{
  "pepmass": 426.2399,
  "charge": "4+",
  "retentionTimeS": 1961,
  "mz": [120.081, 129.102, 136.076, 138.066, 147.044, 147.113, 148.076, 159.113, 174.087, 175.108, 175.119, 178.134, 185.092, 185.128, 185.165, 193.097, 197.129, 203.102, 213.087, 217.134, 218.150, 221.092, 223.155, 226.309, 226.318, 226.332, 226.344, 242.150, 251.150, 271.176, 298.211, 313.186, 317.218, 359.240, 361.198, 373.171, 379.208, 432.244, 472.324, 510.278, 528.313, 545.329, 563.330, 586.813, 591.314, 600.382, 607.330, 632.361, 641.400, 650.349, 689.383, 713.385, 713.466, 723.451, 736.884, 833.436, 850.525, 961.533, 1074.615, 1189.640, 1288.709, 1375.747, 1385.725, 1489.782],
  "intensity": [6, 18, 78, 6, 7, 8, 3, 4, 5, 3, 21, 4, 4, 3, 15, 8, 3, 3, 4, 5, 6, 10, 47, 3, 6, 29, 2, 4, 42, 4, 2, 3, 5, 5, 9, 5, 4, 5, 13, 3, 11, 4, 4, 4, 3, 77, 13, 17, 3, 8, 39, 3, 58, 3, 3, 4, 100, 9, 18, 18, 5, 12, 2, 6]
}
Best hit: VINSVDIKQNRPYR
Confidence: 0.99
PTMs: none | Formula: C74H124N24O22 | Theoretical neutral mass: 1700.9322 Da | Precursor error: -1.0 ppm | Bonds covered: 8 of 13 | Precursor neutral mass: 1700.930 Da | Order taken from the database: V1-I2, Q9-Y13
Marked peaks:
mz,ion
136.08,imm(Y)
175.12,y1
185.17,a2
586.81,y9-NH3++
736.88,y12-NH3++
833.44,y6
961.53,y7
1074.62,y8
1189.64,y9
1288.71,y10
1375.75,y11
1489.78,y12
Probably co-isolated: YGSLDVAK/2 at m/z 426.73, with y1 147.11, y2 218.15, b2 221.09, y3 317.22, y4 432.24, y5 545.33, y6 632.36, y7 689.38

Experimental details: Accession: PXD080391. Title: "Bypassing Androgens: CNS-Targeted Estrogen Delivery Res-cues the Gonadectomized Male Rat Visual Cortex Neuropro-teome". Biological source: Rattus norvegicus. Recorded for this sample: strain: Brown Norway; material: visual cortex; treatment: orchiectomy. Enzymatic digestion was performed using trypsin. Instrument for these spectra: Orbitrap Exploris 480.